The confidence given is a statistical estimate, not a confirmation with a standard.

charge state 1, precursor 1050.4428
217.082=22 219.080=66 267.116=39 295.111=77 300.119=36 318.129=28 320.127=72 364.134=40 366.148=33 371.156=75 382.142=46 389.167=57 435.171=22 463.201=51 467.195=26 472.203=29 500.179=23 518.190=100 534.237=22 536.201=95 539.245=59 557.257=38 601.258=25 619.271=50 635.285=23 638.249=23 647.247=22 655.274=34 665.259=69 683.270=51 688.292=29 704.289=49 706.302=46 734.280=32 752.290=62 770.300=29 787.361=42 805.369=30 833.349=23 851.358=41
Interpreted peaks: 217.082 = b2+ +SE, 318.129 = b3+ +T, 389.167 = b4+ +A, 536.201 = b5+ +M[Oxidation], 683.270 = b6+ +F, 770.300 = b7+ +S, 371.156 = b4-H2O+, 472.203 = b5-CH4SO+, 518.190 = b5-H2O+, 619.271 = b6-CH4SO+, 665.259 = b6-H2O+, 706.302 = b7-CH4SO+, 752.290 = b7-H2O+, 805.369 = b8-CH4SO+, 851.358 = b8-H2O+, 655.274 = a6+, 320.127 = internal TAM[Oxidation], 364.134 = internal M[Oxidation]FS-H2O, 366.148 = internal AM[Oxidation]F, 382.142 = internal M[Oxidation]FS, 467.195 = internal TAM[Oxidation]F
Proposed sequence: SETAM[Oxidation]FSVY
Match confidence: confident, 99%
Could also be: none
PTMs: oxidation on M5
Formula: C46H67N9O17S
Monoisotopic mass: 1049.4376 Da
Backbone bonds with an ion: 6 of 8
Source protein: Protein phosphatase 1G (PPM1G, O15355)
Position in protein: 51-59
Precursor neutral mass: 1049.436 Da
Order taken from the database: S1-E2, V8-Y9

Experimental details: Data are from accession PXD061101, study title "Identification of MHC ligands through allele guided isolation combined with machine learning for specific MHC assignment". The origin of the sample is Homo sapiens. Sample conditions: strain: LP-1; material: cell line MHC class I immunopeptides; extract: 35% acetonitrile C18 elution. Protease digestion: not performed. Instrument: Q Exactive (fragmentation by HCD).